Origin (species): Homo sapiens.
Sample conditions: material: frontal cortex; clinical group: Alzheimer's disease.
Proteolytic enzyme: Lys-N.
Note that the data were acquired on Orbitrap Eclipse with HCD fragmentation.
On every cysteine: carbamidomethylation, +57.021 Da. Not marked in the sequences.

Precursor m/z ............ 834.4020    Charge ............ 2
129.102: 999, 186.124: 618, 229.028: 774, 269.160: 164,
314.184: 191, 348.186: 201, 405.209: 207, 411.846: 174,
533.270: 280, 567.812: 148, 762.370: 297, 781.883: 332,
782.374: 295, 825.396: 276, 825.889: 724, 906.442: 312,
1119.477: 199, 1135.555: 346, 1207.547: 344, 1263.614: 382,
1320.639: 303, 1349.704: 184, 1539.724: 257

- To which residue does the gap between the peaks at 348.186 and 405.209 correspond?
  The separation is 57.023, consistent with glycine (G) at residue mass 57.021.

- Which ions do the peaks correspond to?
  348.19 -> y3 +KNS; 405.21 -> y4 +G; 533.27 -> y6 +GA; 762.37 -> y8 +TQ; 1207.55 -> y12; 1539.72 -> y15 +ANF; 314.18 -> b3 +KAN; 906.44 -> b8; 1135.56 -> b10 +TQ; 1263.61 -> b12 +GA; 1320.64 -> b13 +G; 781.88 -> b15^2 +KN; 825.40 -> precursor-H2O^2; 825.89 -> precursor-NH3^2; 186.12 -> int. GK

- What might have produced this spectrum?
  KANFTSQETQGAGKNS
Match confidence: 0.99

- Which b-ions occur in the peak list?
  b3, b8, b10, b12, b13 and b15.

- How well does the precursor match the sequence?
  Using the theoretical m/z of 834.4028, one obtains an error of -1.0 ppm.

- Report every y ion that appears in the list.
  y3, y4, y6, y8, y12 and y15.